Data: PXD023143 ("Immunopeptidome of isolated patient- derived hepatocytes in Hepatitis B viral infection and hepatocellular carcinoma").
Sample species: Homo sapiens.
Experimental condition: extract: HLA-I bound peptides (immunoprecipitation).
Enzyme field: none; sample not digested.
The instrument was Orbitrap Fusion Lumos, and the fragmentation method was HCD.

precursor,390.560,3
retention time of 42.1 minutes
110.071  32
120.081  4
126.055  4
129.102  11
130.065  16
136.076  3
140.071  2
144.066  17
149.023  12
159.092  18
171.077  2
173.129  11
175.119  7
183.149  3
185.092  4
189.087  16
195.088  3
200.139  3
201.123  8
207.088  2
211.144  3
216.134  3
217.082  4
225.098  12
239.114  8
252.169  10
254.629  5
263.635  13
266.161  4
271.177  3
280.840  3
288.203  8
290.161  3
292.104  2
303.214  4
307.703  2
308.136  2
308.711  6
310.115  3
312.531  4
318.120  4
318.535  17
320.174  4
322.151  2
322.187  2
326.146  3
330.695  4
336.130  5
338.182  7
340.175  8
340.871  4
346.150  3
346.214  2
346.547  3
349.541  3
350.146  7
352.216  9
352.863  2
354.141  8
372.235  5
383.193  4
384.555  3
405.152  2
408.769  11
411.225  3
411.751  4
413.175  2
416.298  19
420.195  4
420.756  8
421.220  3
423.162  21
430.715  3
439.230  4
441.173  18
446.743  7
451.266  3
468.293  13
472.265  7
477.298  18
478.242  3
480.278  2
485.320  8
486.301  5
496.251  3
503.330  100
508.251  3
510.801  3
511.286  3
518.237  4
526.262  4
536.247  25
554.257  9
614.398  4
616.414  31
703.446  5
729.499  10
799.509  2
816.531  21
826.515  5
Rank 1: DTHSLLSKRL (99%)
Modified residues: none; Molecular formula: C50H88N16O16; Theoretical neutral mass: 1168.6564 Da; Explained intensity: 65%; Species: Homo sapiens; Precursor neutral mass: 1168.658 Da; Stretches of unproven order: R9-L10
Ion assignments:
503.330: y4
110.071: Imm-H
616.414: y5
536.247: b5-H2O
423.162: b4-H2O
816.531: y7
416.298: y3
441.173: b4
477.298: y8²⁺
318.535: y8³⁺
189.087: a2
468.293: y8-H2O²⁺
225.098: internal HS
173.129: internal SL-CO
408.769: y7²⁺
729.499: y6
252.169: y4²⁺
352.216: y9³⁺
554.257: b5
288.203: y2
354.141: b3
201.123: internal SL
485.320: y4-H2O
239.114: internal TH
338.182: internal HSL
308.711: y5²⁺
486.301: y4-NH3
372.235: internal SKR
336.130: b3-H2O
320.174: internal HSL-H2O
217.082: b2
526.262: a5
439.230: internal THSL
216.134: internal SK
326.146: a3
271.177: y2-NH3
451.266: internal HSLL
384.555: prec-H2O³⁺
200.139: y3-NH3²⁺
207.088: internal HS-H2O
413.175: a4
799.509: y7-NH3